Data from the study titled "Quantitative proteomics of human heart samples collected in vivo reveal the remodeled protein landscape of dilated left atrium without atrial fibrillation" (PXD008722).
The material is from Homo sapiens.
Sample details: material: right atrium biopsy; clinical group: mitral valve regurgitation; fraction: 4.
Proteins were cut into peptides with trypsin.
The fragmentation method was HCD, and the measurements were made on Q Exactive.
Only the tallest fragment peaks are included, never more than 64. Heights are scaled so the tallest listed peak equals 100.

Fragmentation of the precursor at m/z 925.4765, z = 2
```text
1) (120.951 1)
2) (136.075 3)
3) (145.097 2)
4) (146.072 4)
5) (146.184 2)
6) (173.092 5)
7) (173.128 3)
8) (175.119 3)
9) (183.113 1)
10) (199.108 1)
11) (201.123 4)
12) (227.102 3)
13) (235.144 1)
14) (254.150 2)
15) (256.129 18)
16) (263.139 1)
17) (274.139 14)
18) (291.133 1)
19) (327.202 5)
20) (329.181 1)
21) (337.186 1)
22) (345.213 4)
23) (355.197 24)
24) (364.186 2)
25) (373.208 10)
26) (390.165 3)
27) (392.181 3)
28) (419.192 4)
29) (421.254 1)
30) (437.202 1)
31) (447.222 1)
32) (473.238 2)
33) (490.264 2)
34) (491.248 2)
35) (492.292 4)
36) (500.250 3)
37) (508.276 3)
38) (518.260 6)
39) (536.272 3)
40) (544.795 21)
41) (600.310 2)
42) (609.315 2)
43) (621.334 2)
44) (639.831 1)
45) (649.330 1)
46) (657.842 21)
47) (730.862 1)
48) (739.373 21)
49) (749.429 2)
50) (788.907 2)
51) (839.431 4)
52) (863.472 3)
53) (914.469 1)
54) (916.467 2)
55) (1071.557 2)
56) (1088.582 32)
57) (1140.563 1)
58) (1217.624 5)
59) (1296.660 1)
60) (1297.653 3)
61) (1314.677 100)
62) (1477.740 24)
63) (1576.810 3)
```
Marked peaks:
175.119 y1
421.254 y3
492.292 y4
621.334 y5
749.429 y6
863.472 y7
1088.582 y9
544.795 y9^2
1217.624 y10
609.315 y10^2
1314.677 y11
657.842 y11^2
1477.740 y12
739.373 y12^2
1576.810 y13
788.907 y13^2
839.431 y14^2
173.092 b2
274.139 b3
373.208 b4
536.272 b5
1071.557 y9-NH3
600.310 y10-H2O^2
1296.660 y11-H2O
1297.653 y11-NH3
649.330 y11-NH3^2
730.862 y12-NH3^2
256.129 b3-H2O
355.197 b4-H2O
518.260 b5-H2O
145.097 a2
345.213 a4
508.276 a5
916.467 precursor-H2O^2
173.128 int(TV-CO)
183.113 int(TV-H2O)
199.108 int(PE-CO)
201.123 int(TV)
227.102 int(PE)
235.144 int(VY-CO)
263.139 int(VY)
329.181 int(KEA)
364.186 int(TVY)
390.165 int(YPE)
447.222 int(EAFV)
136.075 immonium Y
Top candidate: TATVYPEPQNKEAFVR (99%)
Elemental formula: C83H128N22O26
Calculated monoisotopic mass: 1848.9370 Da
Mass error: +0.8 ppm
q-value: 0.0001
Protein match: NADP-dependent malic enzyme (ME1, P48163)
Location: 526-541
Order taken from the database: T1-A2, P8-Q9, F14-V15